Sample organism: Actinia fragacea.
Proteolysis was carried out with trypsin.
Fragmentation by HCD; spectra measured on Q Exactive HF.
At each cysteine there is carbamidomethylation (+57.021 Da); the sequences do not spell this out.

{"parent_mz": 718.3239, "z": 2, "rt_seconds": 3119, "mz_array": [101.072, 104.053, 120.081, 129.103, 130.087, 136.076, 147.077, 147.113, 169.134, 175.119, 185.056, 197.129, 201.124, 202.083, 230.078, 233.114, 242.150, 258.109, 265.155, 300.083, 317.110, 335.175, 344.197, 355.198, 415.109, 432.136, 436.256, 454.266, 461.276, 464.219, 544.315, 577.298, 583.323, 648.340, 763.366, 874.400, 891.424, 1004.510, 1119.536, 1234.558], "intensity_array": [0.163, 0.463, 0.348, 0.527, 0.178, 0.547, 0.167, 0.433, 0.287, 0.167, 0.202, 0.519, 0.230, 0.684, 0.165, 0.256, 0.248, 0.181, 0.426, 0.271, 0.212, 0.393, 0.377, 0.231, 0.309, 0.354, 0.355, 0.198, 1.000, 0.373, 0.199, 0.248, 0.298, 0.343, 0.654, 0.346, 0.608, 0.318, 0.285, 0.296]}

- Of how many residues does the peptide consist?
  It contains 13 residues.

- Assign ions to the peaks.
  101.072 Imm-Q, 104.053 Imm-M, 129.103 y1-H2O, 130.087 y1-NH3, 147.113 y1, 185.056 b2-NH3, 202.083 b2, 230.078 int(ND), 242.150 int(LQ), 300.083 b3-NH3, 317.110 b3, 335.175 y3, 415.109 b4-NH3, 432.136 b4, 464.219 y4, 577.298 y5, 648.340 y6, 763.366 y7, 874.400 y8-NH3, 891.424 y8, 1004.510 y9, 1119.536 y10, 1234.558 y11

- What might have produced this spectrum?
  SNDDLQDALEGMK [99%]

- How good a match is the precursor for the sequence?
  Referenced to the computed m/z of 718.3221, the error is +2.5 ppm.